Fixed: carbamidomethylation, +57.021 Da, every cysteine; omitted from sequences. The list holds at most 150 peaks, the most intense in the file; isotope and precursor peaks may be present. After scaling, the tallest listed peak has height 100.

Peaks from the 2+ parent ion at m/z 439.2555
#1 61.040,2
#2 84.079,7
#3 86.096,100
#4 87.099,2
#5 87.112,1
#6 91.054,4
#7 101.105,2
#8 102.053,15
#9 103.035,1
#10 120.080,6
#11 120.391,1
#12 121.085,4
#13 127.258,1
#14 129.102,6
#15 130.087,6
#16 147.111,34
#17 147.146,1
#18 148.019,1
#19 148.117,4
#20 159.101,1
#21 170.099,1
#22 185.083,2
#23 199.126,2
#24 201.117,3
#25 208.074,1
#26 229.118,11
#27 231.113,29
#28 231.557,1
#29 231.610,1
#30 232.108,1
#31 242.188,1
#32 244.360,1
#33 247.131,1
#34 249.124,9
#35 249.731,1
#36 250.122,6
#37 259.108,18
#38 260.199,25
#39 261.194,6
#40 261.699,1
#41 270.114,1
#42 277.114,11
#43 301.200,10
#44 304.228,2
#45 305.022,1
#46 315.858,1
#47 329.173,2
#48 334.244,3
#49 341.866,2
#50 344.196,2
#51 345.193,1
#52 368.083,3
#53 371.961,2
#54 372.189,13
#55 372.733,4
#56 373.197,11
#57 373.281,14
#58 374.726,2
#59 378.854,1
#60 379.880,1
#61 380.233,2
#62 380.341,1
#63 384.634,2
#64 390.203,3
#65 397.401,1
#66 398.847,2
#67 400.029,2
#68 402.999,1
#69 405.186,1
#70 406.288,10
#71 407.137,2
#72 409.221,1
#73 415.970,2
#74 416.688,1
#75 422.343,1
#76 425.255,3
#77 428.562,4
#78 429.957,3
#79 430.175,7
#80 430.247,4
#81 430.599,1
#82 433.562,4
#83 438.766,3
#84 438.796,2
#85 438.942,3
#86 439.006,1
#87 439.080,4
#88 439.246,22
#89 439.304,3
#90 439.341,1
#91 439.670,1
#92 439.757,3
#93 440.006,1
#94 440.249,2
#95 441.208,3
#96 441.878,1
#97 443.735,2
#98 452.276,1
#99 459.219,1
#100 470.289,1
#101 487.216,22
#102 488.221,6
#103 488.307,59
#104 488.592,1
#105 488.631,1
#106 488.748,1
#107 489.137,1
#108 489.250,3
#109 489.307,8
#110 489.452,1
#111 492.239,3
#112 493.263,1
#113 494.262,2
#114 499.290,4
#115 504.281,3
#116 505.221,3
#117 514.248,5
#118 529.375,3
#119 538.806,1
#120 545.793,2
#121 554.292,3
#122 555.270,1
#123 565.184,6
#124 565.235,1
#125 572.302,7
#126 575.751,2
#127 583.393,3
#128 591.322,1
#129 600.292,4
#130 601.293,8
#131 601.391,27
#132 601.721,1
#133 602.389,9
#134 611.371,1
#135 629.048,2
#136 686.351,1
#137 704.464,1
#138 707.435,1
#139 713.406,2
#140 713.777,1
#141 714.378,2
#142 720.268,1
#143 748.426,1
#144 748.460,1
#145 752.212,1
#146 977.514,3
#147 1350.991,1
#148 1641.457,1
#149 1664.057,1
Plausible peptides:
1. EFIDILK (low, 50%)
2. EFIDIIK (low, 50%)
The I/L forms fit the peaks equally well.
Precursor neutral mass: 876.496 Da
Annotation (first sequence):
86.096 → imm. L/I
488.307 → y4
147.111 → y1
601.391 → y5
260.199 → y2
487.216 → b4-H2O
259.108 → b2-H2O
102.053 → a1
373.281 → y3
372.189 → b3-H2O
229.118 → int. ID
277.114 → b2
301.200 → y5²⁺
602.389 → y5 13C
249.124 → a2
129.102 → y1-H2O
130.087 → y1-NH3
120.080 → imm. F
488.221 → b4-H2O 13C
430.247 → p-H2O²⁺
390.203 → b3
505.221 → b4
87.099 → imm. L/I 13C
242.188 → y2-H2O
748.460 → y6

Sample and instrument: Species sampled: Morus alba. Sample details: material: suspension culture cells; extract: total protein, phenol extraction, tryptic digest. Protease: trypsin. Which instrument and fragmentation? 6550 iFunnel Q-TOF LC/MS and CID.